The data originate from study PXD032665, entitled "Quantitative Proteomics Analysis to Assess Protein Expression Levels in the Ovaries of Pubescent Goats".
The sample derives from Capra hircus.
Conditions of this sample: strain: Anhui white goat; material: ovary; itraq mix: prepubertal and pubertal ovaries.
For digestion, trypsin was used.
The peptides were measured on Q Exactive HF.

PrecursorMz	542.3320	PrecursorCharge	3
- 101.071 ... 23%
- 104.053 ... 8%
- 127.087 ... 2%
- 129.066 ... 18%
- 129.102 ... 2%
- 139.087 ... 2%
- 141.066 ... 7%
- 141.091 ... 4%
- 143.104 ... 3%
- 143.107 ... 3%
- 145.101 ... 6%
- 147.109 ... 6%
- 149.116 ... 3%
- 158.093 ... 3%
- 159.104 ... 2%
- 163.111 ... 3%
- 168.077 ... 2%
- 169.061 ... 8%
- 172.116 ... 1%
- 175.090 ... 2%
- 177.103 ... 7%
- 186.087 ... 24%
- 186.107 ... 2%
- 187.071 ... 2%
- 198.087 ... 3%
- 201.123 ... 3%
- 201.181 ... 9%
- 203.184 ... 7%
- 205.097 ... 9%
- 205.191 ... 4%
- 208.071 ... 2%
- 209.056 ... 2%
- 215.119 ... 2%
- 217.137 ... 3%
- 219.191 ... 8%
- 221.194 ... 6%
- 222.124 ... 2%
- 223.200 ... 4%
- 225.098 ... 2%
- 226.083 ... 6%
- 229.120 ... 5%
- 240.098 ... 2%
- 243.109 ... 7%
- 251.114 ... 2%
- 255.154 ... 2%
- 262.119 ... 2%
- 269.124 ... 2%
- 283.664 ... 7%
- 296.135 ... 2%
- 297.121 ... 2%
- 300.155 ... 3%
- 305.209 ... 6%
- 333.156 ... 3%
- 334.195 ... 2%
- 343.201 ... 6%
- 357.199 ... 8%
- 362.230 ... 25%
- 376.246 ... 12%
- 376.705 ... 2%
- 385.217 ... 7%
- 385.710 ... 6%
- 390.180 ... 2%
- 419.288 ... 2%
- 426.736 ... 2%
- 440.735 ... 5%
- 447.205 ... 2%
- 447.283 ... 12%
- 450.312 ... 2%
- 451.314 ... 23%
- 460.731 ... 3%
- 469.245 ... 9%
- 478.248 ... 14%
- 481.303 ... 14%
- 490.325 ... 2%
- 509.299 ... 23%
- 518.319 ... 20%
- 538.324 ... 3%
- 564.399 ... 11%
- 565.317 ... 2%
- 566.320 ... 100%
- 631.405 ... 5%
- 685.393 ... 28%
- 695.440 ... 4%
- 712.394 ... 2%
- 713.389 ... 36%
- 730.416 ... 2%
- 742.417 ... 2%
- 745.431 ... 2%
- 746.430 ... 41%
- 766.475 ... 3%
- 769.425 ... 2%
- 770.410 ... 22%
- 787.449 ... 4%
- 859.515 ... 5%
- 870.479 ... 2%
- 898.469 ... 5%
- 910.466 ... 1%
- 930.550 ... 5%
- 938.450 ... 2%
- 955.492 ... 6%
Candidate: [+304.2054]-AAALDIAMIK[+304.2054]
Est. probability: 99%
Modified residues: an iTRAQ 8-plex tag on the N-terminus and an iTRAQ 8-plex tag on K10 | Chemical formula: C59[13C]14H129N17[15N]2O19S | Intensity explained: 21% | Bond coverage: 9 of 9 | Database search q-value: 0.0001 | Stretches of unproven order: none
Explained peaks: 451.31 is y_1, 564.40 is y_2, 695.44 is y_3, 766.48 is y_4, 376.25 is b_1, 447.28 is b_2, 518.32 is b_3, 631.41 is b_4, 746.43 is b_5, 859.52 is b_6, 930.55 is b_7, 419.29 is a_2, 490.33 is a_3, 300.16 is ALD internal, 104.05 is immonium M, 305.21 is cleaved tag